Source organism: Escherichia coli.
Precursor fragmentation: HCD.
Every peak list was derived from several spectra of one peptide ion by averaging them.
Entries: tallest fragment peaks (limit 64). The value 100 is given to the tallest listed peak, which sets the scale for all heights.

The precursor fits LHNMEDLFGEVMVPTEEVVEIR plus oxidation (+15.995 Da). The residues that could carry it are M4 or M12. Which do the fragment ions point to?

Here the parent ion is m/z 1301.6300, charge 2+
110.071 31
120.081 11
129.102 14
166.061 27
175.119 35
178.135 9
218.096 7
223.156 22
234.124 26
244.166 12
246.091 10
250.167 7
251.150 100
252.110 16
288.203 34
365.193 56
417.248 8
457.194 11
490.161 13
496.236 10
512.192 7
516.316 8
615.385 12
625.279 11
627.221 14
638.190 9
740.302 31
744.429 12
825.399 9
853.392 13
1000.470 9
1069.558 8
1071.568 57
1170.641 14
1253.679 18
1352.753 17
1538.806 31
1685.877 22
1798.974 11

b5 at 625.279, b6 at 740.302 and b7 at 853.392 will fit M12 but will not fit M4. Site = M12; peptide = LHNMEDLFGEVM(+15.99)VPTEEVVEIR.

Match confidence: firm
Assignments: imm(H) (110.071), imm(F) (120.081), y1 (175.119), internal-NM-28 (218.096), a2 (223.156), internal-NM (246.091), b2 (251.150), internal-HN (252.110), y2 (288.203), b3 (365.193), y3 (417.248), internal-PTEE (457.194), internal-NMED (490.161), b4 (496.236), internal-HNME (512.192), y4 (516.316), y5 (615.385), b5 (625.279), b6 (740.302), y6 (744.429), a7 (825.399), b7 (853.392), b8 (1000.470), y9 (1071.568), y10 (1170.641), y11-64 (1253.679), y12-64 (1352.753), y14-64 (1538.806), y15-64 (1685.877), y16-64 (1798.974)